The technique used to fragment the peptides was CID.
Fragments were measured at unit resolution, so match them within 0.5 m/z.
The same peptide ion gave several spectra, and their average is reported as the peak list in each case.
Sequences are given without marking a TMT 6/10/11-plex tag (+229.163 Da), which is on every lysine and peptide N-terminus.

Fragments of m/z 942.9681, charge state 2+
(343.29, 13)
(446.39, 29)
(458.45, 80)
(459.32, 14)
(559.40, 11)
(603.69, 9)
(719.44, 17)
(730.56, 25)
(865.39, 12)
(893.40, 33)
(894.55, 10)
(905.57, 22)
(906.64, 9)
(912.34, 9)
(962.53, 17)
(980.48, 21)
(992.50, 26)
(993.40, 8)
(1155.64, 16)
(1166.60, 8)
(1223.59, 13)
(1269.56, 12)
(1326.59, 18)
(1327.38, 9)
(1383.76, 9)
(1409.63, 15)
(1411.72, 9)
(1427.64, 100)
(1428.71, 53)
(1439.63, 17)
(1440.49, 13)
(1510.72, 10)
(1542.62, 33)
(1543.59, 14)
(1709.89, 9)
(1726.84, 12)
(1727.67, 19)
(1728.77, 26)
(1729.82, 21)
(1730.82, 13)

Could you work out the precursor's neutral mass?
M = (m/z − 1.00728) × 2 = 1883.922 Da.

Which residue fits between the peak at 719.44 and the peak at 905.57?
The gap equals 186.13 and corresponds to tryptophan (W), which has a residue mass of 186.08.

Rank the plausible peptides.
LDTGNYSWGSEAVTR
ID confidence: very strong, 99%
Other candidates: n/a

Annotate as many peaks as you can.
343.29 = b1; 446.39 = y4; 458.45 = b2; 459.32 = b2 isotope; 559.40 = b3; 719.44 = y7; 730.56 = b5; 865.39 = a6; 893.40 = b6; 894.55 = b6 isotope; 905.57 = y8; 906.64 = y8 isotope; 962.53 = b7-H2O; 980.48 = b7; 992.50 = y9; 993.40 = y9 isotope; 1155.64 = y10; 1166.60 = b8; 1223.59 = b9; 1269.56 = y11; 1326.59 = y12; 1409.63 = y13-H2O; 1411.72 = a11; 1427.64 = y13; 1428.71 = y13 isotope; 1439.63 = b11; 1440.49 = b11 isotope; 1510.72 = b12; 1542.62 = y14; 1543.59 = y14 isotope

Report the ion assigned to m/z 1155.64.
The signal at m/z 1155.64 corresponds to y10, namely the last 10 residues (YSWGSEAVTR), charge 1+.

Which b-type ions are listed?
b1, b2, b3, b5, b6, b7, b8, b9, b11 and b12.

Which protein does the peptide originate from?
Small ribosomal subunit protein eS8 (RPS8, Q08069), residues 61 to 75.

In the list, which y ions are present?
y4, y7, y8, y9, y10, y11, y12, y13 and y14.